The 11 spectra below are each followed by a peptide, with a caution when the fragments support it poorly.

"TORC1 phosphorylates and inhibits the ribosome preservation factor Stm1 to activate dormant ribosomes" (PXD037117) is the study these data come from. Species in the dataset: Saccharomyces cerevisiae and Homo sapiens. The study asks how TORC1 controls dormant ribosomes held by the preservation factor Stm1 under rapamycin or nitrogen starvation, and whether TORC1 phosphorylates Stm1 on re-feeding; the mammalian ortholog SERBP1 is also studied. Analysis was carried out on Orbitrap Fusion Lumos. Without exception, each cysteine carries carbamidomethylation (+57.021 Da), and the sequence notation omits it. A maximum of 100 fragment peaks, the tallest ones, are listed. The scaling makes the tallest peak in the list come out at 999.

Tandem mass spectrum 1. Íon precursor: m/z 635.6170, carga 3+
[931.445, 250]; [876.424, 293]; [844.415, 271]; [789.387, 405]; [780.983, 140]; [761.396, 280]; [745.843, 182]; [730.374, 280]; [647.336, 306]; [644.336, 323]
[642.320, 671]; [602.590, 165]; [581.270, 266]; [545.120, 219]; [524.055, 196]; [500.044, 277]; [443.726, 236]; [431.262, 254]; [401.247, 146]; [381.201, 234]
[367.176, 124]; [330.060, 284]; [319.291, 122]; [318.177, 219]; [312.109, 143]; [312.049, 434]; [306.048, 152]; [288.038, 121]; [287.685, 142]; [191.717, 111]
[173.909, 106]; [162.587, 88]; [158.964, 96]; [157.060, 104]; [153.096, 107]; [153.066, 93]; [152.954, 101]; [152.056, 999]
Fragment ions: y3 at 318.177 | y4 at 431.262 | y6 at 647.336 | b5 at 642.320 | b6 at 789.387 | b7 at 876.424 | y7-H3PO4 at 730.374 | y8-H3PO4 at 844.415 | y9-H3PO4 at 931.445 | a6 at 761.396
Peptide matches:
* LREENFSSNT[Phospho]SELGNK	55%
* LREENFSS[Phospho]NTSELGNK	20%
* LREENFSSNTS[Phospho]ELGNK	20%
Precursor neutral mass: 1903.829 Da

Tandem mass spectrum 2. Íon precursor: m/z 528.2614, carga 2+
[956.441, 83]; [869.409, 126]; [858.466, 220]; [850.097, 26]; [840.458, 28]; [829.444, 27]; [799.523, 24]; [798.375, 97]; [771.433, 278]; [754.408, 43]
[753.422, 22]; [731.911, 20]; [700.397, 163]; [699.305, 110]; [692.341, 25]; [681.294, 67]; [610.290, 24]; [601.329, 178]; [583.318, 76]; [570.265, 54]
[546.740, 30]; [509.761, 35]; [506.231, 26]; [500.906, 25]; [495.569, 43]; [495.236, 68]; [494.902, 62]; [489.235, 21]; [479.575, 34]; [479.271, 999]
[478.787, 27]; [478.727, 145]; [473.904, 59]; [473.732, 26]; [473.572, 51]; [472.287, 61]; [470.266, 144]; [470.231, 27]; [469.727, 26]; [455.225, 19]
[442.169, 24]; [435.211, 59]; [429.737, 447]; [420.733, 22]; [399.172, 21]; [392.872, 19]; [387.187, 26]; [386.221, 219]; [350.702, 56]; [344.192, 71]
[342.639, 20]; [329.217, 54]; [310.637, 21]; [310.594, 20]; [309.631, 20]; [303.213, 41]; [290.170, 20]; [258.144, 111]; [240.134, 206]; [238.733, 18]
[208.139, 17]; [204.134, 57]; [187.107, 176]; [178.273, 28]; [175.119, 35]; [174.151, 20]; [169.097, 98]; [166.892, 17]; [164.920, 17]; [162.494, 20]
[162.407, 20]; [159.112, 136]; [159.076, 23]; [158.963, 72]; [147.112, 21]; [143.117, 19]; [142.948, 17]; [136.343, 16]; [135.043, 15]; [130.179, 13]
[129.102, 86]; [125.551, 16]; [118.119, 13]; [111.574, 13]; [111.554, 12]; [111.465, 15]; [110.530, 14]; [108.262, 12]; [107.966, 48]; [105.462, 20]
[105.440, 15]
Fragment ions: none made
Peptide matches: no reliable match
Precursor neutral mass: 1054.508 Da

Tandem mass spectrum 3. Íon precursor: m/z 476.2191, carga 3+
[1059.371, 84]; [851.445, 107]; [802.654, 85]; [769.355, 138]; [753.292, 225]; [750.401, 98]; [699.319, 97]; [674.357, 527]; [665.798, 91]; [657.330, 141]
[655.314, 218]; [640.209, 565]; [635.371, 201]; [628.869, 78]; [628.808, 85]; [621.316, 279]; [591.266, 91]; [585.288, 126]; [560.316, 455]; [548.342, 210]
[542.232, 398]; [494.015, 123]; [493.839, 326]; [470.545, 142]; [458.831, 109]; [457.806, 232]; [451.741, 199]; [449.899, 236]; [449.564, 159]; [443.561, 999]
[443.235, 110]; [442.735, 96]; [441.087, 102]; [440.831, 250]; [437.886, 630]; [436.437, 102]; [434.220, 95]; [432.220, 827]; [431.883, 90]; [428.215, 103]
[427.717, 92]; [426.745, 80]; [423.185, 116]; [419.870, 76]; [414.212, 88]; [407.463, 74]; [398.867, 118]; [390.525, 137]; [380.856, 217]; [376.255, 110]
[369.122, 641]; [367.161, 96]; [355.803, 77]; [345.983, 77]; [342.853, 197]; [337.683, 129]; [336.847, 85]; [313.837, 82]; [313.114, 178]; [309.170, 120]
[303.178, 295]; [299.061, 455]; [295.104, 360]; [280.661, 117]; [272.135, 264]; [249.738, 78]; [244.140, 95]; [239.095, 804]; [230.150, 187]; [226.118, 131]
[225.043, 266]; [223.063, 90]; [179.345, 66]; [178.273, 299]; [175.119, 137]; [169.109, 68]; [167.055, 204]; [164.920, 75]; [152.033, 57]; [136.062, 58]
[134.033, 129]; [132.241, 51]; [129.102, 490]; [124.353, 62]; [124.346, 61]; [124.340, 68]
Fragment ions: y1 at 175.119 | y3 at 303.178 | y4 at 432.220 | y5 at 560.316 | y5^2 at 280.661 | y6 at 674.357 | y6^2 at 337.683 | b2 at 244.140 | b5 at 640.209 | b6 at 753.292 | y4-H2O at 414.212 | y6-NH3 at 657.330 | y8-NH3^2 at 442.735 | b5-H3PO4 at 542.232 | b6-H3PO4 at 655.314 | b7-H3PO4 at 769.355 | p-H3PO4^3 at 443.561 | p-NH3^3 at 470.545
Peptide matches:
* RSS[Phospho]DNINKEGAR	85%
* RS[Phospho]SDNINKEGAR	10%
Mods: phosphorylation on S3
Molecular formula: C52H92N21O24P
Share of listed intensity explained: 33%
Bonds covered: 7 of 11
Precursor neutral mass: 1425.635 Da
Residues the ladder does not order: R1-S2, S3-N5, G10-A11

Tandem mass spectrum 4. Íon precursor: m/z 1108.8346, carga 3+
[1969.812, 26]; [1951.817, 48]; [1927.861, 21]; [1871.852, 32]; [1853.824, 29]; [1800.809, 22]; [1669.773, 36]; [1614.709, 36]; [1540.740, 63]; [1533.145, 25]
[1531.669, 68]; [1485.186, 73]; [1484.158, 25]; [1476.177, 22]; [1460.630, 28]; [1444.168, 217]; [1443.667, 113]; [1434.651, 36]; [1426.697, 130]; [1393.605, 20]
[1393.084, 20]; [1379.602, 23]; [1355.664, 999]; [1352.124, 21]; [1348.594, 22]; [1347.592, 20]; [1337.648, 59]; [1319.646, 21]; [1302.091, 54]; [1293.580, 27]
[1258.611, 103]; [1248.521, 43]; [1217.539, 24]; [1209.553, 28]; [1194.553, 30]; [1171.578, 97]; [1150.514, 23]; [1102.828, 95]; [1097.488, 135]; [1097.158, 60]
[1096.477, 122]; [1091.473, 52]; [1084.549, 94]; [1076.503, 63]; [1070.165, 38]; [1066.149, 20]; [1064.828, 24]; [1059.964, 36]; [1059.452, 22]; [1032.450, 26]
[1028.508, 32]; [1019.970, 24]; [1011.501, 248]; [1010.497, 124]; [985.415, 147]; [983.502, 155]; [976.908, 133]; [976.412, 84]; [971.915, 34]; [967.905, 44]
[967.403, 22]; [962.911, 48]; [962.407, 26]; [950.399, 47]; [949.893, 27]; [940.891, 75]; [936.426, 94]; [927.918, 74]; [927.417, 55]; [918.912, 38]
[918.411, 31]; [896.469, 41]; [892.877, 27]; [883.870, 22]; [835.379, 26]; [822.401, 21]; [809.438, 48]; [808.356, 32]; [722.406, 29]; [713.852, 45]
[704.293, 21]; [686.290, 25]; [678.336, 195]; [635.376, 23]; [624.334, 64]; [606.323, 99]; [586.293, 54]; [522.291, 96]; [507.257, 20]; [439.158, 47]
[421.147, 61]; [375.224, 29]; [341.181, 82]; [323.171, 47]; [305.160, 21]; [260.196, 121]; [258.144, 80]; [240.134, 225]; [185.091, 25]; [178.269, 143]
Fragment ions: y2 at 260.196 | y3 at 375.224 | y4 at 522.291 | y5 at 635.376 | y6 at 722.406 | y7 at 809.438 | y8 at 896.469 | y9 at 983.502 | y10 at 1084.549 | y11 at 1171.578 | y11^2 at 586.293 | y12 at 1258.611 | y13 at 1355.664 | y13^2 at 678.336 | y14 at 1426.697 | y14^2 at 713.852 | y15 at 1540.740 | y16 at 1669.773 | y18 at 1927.861 | y27^2 at 1443.667 | b2 at 258.144 | b3 at 439.158 | b15^2 at 892.877 | b16^2 at 949.893 | b17 at 1969.812 | b17^2 at 985.415 | b28^2 at 1533.145 | y13-H2O at 1337.648 | y27-H2O^2 at 1434.651 | y28-H3PO4^2 at 1485.186 | b2-H2O at 240.134 | b3-H3PO4 at 341.181 | b3-H2O at 421.147 | b6-H3PO4 at 624.334 | b6-H2O at 704.293 | b12-H2O at 1379.602 | b15-H2O^2 at 883.870 | b16-H3PO4 at 1800.809 | b16-H2O^2 at 940.891 | b17-H3PO4 at 1871.852 | b17-H2O at 1951.817 | b17-H3PO4^2 at 936.426 | b17-H2O^2 at 976.412 | b17-NH3^2 at 976.908 | b26-H2O^2 at 1393.084 | b28-H3PO4^2 at 1484.158 | p-H2O^3 at 1102.828 | internal PS at 185.091 | b16^2 13C at 950.399 | b26-H2O^2 13C at 1393.605 | y27^2 13C at 1444.168
Peptide matches:
* EKT[Phospho]PSVSETKTEEEENAPSSTSSSSIFDIK	98%
Mods: phosphorylation on T3
Molecular formula: C135H219N34O61P
Share of listed intensity explained: 66%
Bonds covered: 18 of 29
Precursor neutral mass: 3323.482 Da
Residues the ladder does not order: E1-K2, P4-E12, I29-K30

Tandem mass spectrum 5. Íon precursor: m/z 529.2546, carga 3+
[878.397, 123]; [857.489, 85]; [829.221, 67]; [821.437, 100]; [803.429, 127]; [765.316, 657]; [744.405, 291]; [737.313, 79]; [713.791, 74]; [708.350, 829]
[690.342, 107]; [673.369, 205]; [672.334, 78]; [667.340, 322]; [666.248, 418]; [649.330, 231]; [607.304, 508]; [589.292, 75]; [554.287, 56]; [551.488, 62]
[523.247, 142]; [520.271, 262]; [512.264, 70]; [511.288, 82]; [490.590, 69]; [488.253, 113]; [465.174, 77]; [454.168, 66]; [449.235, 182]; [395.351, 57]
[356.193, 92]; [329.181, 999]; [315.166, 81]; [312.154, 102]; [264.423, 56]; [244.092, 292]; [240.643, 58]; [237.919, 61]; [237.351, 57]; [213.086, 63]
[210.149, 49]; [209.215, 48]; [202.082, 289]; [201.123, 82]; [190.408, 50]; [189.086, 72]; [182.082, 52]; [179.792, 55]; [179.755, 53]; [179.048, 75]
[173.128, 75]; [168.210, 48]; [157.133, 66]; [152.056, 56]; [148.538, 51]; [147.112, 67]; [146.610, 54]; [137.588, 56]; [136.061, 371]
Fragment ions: y1 at 147.112 | y4 at 449.235 | y5 at 520.271 | y6 at 607.304 | y7 at 708.350 | y8 at 821.437 | b4 at 454.168 | b6 at 666.248 | b7 at 765.316 | b8 at 878.397 | y6-H2O at 589.292 | y7-H2O at 690.342 | y8-H2O at 803.429 | b4-H3PO4 at 356.193 | b7-H3PO4 at 667.340 | a7 at 737.313 | p-H2O^3 at 523.247 | internal TS at 189.086 | internal NS at 202.082 | internal PD at 213.086 | internal PDV at 312.154
Peptide matches:
* KS[Phospho]SAPDVLTSATNSK	65%
* KSS[Phospho]APDVLTSATNSK	35%
Precursor neutral mass: 1584.742 Da

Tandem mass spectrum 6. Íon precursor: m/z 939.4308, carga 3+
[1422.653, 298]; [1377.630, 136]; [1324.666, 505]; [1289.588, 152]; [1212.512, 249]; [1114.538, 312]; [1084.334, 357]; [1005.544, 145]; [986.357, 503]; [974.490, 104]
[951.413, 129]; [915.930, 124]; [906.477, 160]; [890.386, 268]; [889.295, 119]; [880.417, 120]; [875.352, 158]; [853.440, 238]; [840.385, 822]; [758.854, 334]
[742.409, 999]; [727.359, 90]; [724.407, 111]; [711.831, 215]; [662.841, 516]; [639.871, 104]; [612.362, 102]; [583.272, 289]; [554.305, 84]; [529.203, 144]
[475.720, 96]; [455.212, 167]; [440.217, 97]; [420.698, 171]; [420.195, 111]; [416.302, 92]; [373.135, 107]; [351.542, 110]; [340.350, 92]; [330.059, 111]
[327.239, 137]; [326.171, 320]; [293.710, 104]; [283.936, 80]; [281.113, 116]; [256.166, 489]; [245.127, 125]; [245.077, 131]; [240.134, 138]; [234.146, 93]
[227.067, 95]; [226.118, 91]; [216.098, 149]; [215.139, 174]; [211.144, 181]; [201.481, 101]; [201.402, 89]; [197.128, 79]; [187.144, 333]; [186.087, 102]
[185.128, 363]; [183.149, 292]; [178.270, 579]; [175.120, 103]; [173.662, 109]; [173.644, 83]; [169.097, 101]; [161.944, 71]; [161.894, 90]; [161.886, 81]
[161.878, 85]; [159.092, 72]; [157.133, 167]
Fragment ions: none made
Peptide matches: no peptide assigned
Precursor neutral mass: 2815.271 Da

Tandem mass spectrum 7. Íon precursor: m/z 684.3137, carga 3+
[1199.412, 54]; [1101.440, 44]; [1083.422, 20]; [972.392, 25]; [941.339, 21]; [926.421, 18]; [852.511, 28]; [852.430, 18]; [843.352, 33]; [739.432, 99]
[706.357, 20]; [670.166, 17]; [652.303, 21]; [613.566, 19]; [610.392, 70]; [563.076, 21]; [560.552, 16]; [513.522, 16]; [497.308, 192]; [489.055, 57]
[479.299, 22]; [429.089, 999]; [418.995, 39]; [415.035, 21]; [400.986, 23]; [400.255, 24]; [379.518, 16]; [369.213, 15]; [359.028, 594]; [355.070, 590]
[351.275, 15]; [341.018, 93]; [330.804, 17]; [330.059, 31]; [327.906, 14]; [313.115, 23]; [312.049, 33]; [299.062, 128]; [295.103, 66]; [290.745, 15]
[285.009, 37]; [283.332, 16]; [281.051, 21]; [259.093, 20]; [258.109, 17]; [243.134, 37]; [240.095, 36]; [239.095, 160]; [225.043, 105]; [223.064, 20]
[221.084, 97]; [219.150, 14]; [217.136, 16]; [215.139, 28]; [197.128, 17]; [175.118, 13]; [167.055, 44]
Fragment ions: none made
Peptide matches: not identified
Precursor neutral mass: 2049.919 Da

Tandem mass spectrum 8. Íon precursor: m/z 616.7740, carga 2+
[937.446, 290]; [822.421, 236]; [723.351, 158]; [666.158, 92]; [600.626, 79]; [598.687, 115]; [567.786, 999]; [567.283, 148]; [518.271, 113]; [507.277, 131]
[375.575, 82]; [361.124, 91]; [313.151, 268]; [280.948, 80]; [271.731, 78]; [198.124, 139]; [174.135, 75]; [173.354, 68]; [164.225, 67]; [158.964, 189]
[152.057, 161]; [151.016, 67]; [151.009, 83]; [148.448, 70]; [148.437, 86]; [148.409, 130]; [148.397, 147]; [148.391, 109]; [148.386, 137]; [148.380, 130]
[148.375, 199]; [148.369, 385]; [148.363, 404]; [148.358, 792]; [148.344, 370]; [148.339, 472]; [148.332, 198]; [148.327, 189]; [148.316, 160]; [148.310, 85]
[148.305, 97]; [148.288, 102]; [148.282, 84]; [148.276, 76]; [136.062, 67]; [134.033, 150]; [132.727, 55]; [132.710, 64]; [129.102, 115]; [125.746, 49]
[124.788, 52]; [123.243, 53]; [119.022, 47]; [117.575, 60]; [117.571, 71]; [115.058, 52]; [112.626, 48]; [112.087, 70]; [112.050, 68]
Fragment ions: none made
Peptide matches: none found
Precursor neutral mass: 1231.533 Da

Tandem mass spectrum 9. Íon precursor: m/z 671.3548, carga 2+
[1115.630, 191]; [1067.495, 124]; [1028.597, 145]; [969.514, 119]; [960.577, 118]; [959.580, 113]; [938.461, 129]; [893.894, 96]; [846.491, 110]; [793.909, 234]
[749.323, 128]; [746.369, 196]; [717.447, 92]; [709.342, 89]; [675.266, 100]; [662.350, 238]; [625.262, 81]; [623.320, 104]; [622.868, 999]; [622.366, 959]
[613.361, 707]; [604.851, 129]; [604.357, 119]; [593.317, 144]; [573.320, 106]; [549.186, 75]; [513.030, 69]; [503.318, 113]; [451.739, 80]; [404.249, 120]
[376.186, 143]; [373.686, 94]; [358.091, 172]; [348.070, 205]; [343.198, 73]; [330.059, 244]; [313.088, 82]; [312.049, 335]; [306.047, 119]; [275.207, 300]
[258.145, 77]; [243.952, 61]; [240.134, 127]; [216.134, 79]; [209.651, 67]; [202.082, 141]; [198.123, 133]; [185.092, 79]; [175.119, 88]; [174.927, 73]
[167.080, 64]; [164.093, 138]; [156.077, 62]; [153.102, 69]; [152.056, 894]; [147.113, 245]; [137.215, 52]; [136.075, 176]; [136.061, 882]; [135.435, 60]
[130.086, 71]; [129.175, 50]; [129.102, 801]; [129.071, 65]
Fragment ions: y1 at 147.113 | y2 at 275.207 | y3 at 404.249 | y4 at 503.318 | y6 at 717.447 | y7 at 846.491 | y8 at 959.580 | b2 at 216.134 | b5 at 625.262 | b8 at 938.461 | b9 at 1067.495 | y1-H2O at 129.102 | y1-NH3 at 130.086 | y9-H3PO4 at 1028.597 | y10-H3PO4 at 1115.630 | b2-H2O at 198.123 | b9-H3PO4 at 969.514 | p-H3PO4^2 at 622.366 | p-H2O^2 at 662.350 | p-H3PO4^2 13C at 622.868 | y8 13C at 960.577
Peptide matches:
* KSS[Phospho]LETIVEKK	95%
Mods: phosphorylation on S3
Molecular formula: C55H101N14O22P
Share of listed intensity explained: 43%
Bonds covered: 8 of 10
Precursor neutral mass: 1340.695 Da
Residues the ladder does not order: K1-S2, T6-I7

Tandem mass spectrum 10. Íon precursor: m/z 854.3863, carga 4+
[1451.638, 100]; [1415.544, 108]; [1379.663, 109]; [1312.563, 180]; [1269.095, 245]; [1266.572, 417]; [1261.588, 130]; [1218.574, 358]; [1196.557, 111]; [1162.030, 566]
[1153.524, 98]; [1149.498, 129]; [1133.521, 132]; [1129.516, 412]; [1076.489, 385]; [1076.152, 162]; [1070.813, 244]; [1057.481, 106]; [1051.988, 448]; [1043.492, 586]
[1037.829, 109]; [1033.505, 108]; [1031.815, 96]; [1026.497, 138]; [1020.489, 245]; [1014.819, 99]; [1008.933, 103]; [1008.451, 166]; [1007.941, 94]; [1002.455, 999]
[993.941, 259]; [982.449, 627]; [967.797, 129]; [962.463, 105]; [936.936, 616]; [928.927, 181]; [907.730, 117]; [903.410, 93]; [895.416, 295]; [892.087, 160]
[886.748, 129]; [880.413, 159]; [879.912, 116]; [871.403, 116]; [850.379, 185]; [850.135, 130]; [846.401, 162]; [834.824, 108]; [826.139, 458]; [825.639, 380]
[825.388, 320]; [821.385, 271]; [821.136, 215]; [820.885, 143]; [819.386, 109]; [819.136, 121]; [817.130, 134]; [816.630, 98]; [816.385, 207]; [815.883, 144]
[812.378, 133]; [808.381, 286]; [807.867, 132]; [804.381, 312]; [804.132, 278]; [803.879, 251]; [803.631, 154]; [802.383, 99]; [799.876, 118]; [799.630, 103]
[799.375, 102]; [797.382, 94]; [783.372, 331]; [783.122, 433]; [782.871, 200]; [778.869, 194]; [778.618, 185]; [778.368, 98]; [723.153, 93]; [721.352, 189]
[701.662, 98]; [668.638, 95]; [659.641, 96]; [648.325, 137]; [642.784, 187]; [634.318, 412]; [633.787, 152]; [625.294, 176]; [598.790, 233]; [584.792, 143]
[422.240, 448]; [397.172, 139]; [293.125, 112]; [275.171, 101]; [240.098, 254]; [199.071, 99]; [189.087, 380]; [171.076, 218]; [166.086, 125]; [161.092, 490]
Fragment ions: y2 at 275.171 | y3 at 422.240 | y5 at 634.318 | y6 at 721.352 | y7 at 808.381 | y8 at 895.416 | y9 at 982.449 | y10 at 1129.516 | y11 at 1266.572 | y11^2 at 633.787 | y12 at 1379.663 | y14^2 at 815.883 | y15^2 at 879.912 | y16^2 at 936.936 | y17^2 at 1002.455 | y17^3 at 668.638 | y18^2 at 1051.988 | y18^3 at 701.662 | y19^2 at 1133.521 | y20^2 at 1162.030 | y21^2 at 1218.574 | y22^2 at 1269.095 | y22^3 at 846.401 | y23^3 at 892.087 | y25^3 at 967.797 | y27^3 at 1020.489 | y28^3 at 1076.152 | b2 at 189.087 | b11 at 1149.498 | b12 at 1312.563 | y15-NH3^2 at 871.403 | y17-NH3^2 at 993.941 | y20-NH3^2 at 1153.524 | b2-H2O at 171.076 | a2 at 161.092 | p-NH3^4 at 850.135 | y14^2 13C at 816.385 | p-NH3^4 13C at 850.379 | y15^2 13C at 880.413 | y28^3 13C at 1076.489
Peptide matches:
* STS[Phospho]GTNLHTLGYVMNQNHLHFSSSSPDFQK	50%
* STSGT[Phospho]NLHTLGYVMNQNHLHFSSSSPDFQK	35%
* S[Phospho]TSGTNLHTLGYVMNQNHLHFSSSSPDFQK	5%
Precursor neutral mass: 3413.516 Da

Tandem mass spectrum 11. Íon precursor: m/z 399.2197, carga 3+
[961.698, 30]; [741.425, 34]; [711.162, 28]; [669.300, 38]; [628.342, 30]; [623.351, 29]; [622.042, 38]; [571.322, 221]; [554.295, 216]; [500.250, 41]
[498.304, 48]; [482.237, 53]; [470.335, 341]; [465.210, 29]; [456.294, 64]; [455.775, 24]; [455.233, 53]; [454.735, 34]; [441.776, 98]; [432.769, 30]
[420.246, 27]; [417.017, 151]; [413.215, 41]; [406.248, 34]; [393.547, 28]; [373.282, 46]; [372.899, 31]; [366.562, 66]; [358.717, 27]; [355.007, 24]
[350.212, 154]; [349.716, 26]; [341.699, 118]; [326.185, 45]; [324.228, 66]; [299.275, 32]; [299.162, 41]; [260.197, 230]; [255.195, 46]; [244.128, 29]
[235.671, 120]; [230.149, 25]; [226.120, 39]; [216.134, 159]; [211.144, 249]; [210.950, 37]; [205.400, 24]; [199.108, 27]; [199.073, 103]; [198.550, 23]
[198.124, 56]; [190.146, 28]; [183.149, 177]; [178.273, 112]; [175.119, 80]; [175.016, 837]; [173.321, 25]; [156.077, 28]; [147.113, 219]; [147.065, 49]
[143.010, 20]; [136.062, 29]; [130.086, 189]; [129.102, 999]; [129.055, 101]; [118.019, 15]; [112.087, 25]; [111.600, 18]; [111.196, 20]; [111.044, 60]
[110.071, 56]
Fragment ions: y1 at 147.113 | y2 at 260.197 | y3 at 373.282 | y4 at 470.335 | y4^2 at 235.671 | b2 at 216.134 | y1-H2O at 129.102 | y1-NH3 at 130.086 | y8-H3PO4^2 at 441.776 | b2-H2O at 198.124 | b2-NH3 at 199.108 | b5-H3PO4 at 500.250 | b6-H3PO4 at 628.342 | p-H3PO4^3 at 366.562 | p-NH3^3 at 393.547 | internal PII at 324.228
Peptide matches:
* SKSNT[Phospho]KPIIK	55%
* SKS[Phospho]NTKPIIK	45%
Precursor neutral mass: 1194.637 Da